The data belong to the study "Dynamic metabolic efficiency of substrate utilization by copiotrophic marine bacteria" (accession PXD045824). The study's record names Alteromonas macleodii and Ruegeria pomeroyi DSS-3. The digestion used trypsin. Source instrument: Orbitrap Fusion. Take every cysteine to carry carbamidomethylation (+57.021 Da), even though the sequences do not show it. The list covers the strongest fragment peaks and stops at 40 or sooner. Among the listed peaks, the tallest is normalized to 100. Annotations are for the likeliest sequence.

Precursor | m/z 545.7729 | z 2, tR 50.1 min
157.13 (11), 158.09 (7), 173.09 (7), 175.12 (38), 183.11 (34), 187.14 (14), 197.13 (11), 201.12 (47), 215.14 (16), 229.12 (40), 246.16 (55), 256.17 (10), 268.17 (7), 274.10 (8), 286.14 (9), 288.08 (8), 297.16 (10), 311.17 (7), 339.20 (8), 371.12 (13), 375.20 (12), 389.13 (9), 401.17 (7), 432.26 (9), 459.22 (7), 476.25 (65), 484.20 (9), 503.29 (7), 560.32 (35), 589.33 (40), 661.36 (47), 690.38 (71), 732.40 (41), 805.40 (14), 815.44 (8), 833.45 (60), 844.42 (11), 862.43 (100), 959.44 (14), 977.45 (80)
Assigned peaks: 175.12 -> y_1+ +R; 246.16 -> y_2+ +A; 375.20 -> y_3+ +E; 476.25 -> y_4+ +T; 589.33 -> y_5+ +I; 690.38 -> y_6+ +T; 805.40 -> y_7+ +D; 862.43 -> y_8+ +G; 977.45 -> y_9+ +D; 229.12 -> b_2+ +LD; 286.14 -> b_3+ +G; 401.17 -> b_4+ +D; 158.09 -> y_1-NH3+; 459.22 -> y_4-NH3+; 844.42 -> y_8-H2O+; 959.44 -> y_9-H2O+; 484.20 -> b_5-H2O+; 201.12 -> a_2+; 187.14 -> int. TI-CO; 197.13 -> int. TI-H2O; 215.14 -> int. TI; 274.10 -> int. GDT; 288.08 -> int. DGD; 389.13 -> int. DGDT
Sequence: LDGDTITEAR
Match confidence: firm
Molecular formula: C44H75N13O19
Calculated mass: 1089.5302 Da
Precursor mass error: +0.9 ppm
Intensity explained: 69%
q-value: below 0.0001
Taxon: Ruegeria pomeroyi
Order taken from the database: none
Probably mixed in: AAITATGAGSIR/2 at m/z 544.81, with 256.17 -> b_3+; 503.29 -> y_5+; 560.32 -> y_6+; 661.36 -> y_7+; 732.40 -> y_8+; 833.45 -> y_9+